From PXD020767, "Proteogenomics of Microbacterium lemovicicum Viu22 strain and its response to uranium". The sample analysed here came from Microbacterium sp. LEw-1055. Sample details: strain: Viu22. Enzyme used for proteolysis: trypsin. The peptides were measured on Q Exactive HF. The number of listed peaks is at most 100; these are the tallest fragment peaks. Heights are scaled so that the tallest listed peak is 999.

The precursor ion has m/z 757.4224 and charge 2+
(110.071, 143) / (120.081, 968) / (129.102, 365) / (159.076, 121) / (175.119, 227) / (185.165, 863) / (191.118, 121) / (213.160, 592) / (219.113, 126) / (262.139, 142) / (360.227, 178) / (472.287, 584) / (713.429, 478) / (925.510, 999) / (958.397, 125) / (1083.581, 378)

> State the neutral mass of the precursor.
It comes to 1512.830 Da, via (m/z − 1.00728) × 2.

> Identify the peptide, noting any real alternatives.
LVFAGTPDAAVPSLR - very strong, 99%

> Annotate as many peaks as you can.
y_1 +R (175.119), y_4 +PSL (472.287), y_7 +AAV (713.429), y_9 +PD (925.510), y_11 +GT (1083.581), b_2 +LV (213.160), b_3 +F (360.227), a_2 (185.165), int GT (159.076), int FA-CO (191.118), int FA (219.113), imm F (120.081)

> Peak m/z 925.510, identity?
The identity of the m/z 925.510 peak is y_9: the last 9 residues (PDAAVPSLR), charge 1+.

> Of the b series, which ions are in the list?
b2 and b3.

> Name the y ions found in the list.
y1, y4, y7, y9 and y11.

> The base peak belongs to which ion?
m/z 925.510 is y_9: the last 9 residues (PDAAVPSLR), charge 1+.